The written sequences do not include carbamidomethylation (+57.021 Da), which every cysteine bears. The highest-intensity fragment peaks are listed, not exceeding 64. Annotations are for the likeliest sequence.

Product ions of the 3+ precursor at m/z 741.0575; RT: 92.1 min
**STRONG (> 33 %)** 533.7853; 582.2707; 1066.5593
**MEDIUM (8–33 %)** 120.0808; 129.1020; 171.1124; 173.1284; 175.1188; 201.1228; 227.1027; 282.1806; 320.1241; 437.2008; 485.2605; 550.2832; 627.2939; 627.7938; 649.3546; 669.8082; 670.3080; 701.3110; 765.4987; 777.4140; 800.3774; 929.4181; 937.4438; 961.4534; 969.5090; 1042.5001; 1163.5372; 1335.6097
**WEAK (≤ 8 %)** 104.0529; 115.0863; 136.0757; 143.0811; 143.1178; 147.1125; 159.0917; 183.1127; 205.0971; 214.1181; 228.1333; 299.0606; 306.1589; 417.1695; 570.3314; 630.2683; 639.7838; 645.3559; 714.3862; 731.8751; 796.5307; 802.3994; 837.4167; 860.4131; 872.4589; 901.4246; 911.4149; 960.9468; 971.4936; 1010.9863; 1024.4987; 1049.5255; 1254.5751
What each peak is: 175.12: y1 +R | 570.33: y5 | 714.39: y7 +GS | 872.46: y9 +GT | 969.51: y10 +P | 485.26: y10++ | 1066.56: y11 +P | 533.79: y11++ | 143.08: b2 +AA | 214.12: b3 +A | 630.27: b7 | 701.31: b8 +A | 800.38: b9 +V | 929.42: b10 +E | 1042.50: b11 +I | 1049.53: y11-NH3 | 911.41: b10-H2O | 1024.50: b11-H2O | 115.09: a2 | 901.42: a10
Candidate: AAAATDEAVEIIPPGTGSPAQVR
Posterior probability: 0.99
PTMs: none
Molecular formula: C95H157N27O34
Monoisotopic mass: 2220.1386 Da
Matched intensity: 40%
Backbone bonds with an ion: 13 of 22
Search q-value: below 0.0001
Source protein: Multifunctional fusion protein (secD, Q1MLH9)

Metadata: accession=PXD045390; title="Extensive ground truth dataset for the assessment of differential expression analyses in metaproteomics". The proteins were cleaved with trypsin. Acquisition details: instrument Orbitrap Exploris 480, fragmentation HCD.